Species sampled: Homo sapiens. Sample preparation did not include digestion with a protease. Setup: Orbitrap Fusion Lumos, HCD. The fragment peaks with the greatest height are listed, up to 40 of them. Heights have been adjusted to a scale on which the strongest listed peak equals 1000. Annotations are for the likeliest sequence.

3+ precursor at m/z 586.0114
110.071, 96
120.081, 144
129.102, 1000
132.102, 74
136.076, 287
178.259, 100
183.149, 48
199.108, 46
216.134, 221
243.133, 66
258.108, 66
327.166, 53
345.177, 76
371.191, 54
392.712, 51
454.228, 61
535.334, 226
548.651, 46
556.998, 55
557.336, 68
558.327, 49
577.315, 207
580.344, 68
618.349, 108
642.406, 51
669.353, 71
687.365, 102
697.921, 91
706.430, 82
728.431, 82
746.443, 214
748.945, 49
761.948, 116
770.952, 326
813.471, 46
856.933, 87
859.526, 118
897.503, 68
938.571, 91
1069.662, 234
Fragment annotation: 132.102 [y1] | 199.108 [b2-NH3] | 216.134 [b2] | 243.133 [y2-H2O] | 258.108 [internal EQ] | 327.166 [b3-H2O] | 345.177 [b3] | 371.191 [internal EQL] | 392.712 [b7 2+] | 535.334 [y10 2+] | 556.998 [y15 3+] | 557.336 [y15 3+ isotope] | 618.349 [y6] | 642.406 [y12 2+] | 669.353 [b6-H2O] | 687.365 [b6] | 697.921 [b13 2+] | 706.430 [y13 2+] | 728.431 [y7-H2O] | 746.443 [y7] | 761.948 [y14-H2O 2+] | 770.952 [y14 2+] | 859.526 [y8] | 897.503 [b8] | 1069.662 [y10]
Best hit: SKEQLTPLIKKAGTEL (very high, 99%)
Mods: none
Formula: C78H138N20O25
Calculated mass: 1755.0142 Da
Share of listed intensity explained: 53%
Bond coverage: 11 of 15
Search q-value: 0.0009
Protein's organism: Homo sapiens
Neutral mass: 1755.012 Da
Order taken from the database: L5-T6, K11-G13, T14-E15